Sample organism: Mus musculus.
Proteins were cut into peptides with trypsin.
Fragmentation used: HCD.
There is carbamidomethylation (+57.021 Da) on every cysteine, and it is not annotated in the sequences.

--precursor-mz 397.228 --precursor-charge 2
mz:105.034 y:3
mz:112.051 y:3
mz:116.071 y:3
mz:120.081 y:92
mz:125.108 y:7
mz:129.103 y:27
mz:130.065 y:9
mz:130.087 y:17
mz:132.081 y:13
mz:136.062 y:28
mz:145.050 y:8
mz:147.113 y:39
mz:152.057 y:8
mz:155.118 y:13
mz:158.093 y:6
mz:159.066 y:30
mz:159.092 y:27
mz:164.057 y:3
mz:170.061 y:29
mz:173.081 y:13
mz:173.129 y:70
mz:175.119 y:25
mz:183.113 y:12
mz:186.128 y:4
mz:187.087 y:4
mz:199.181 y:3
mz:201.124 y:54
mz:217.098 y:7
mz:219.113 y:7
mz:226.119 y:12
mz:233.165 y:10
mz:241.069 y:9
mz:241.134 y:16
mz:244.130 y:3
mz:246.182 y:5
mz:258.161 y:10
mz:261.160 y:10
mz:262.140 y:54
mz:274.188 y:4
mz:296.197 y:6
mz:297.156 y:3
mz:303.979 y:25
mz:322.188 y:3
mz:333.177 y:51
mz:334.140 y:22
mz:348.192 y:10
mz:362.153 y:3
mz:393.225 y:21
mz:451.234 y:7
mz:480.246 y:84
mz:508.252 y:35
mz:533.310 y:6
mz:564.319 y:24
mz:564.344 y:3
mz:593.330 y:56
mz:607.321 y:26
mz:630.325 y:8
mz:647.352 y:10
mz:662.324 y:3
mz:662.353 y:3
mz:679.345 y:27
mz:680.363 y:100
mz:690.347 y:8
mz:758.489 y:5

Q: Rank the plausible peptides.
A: LSIFADK
Estimated probability: 0.99

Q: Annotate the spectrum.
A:
147.113	y1
262.140	y2
333.177	y3
480.246	y4
593.330	y5
680.363	y6
201.124	b2
129.103	y1-H2O
130.087	y1-NH3
244.130	y2-H2O
662.353	y6-H2O
183.113	b2-H2O
296.197	b3-H2O
173.129	a2
219.113	int(FA)
233.165	int(IF-CO)
261.160	int(IF)
334.140	int(FAD)
348.192	int(SIF)
120.081	immonium F

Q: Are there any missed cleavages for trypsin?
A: The peptide contains none.